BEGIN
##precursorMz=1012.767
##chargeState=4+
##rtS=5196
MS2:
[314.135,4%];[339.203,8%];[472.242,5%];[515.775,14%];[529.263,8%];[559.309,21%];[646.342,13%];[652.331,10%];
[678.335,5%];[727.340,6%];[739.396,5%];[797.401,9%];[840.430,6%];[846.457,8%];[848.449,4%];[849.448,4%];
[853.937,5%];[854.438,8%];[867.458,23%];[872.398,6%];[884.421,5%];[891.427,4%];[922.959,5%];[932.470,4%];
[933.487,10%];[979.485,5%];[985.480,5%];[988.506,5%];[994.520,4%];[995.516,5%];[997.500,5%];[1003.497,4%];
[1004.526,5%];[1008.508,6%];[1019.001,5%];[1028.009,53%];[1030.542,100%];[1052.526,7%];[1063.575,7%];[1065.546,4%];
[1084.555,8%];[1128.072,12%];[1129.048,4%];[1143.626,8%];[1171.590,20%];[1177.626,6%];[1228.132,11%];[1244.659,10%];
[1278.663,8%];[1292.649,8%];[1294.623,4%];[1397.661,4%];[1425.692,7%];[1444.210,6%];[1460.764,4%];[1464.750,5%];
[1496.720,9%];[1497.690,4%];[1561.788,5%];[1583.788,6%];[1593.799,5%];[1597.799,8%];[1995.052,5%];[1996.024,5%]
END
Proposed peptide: not identified
Measured neutral mass: 4047.039 Da

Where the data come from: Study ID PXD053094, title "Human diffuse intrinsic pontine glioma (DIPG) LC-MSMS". Sample species: Homo sapiens. Recorded for this sample: material: anti-Flag immunoprecipitate from whole-cell lysate; extract: Flag affinity pull-down, SDS-PAGE gel bands. Protease for the digest: trypsin. Acquisition: HCD on Q Exactive HF.